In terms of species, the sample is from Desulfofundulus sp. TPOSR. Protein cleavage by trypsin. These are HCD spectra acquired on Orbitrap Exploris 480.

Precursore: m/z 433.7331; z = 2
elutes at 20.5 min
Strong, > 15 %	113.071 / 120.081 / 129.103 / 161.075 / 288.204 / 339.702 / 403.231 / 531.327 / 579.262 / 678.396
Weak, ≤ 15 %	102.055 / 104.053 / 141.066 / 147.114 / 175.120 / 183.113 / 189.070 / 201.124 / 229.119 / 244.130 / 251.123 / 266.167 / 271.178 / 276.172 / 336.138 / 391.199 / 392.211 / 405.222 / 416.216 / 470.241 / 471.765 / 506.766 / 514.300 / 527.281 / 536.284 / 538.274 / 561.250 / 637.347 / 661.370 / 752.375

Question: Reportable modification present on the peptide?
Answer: No, there is none to report.

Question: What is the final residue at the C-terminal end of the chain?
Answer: R = arginine.

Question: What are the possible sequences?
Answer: GMFKDIR, confident, 99%

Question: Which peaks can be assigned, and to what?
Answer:
  104.05 M immonium
  120.08 F immonium
  161.08 a2
  175.12 y1
  189.07 b2
  201.12 int DI-CO
  229.12 int DI
  244.13 int KD
  266.17 y4++
  271.18 y2-NH3
  276.17 int FK
  288.20 y2
  336.14 b3
  339.70 y5++
  391.20 int FKD
  403.23 y3
  405.22 y6++
  514.30 y4-NH3
  531.33 y4
  561.25 b5-H2O
  579.26 b5
  661.37 y5-NH3
  678.40 y5

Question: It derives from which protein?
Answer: Methyltetrahydrofolate--corrinoid methyltransferase (GFC01_12460, A0A6N7ISZ0, Desulfofundulus thermobenzoicus), residues 10 to 16 (not unique: other genes encoding it, 1).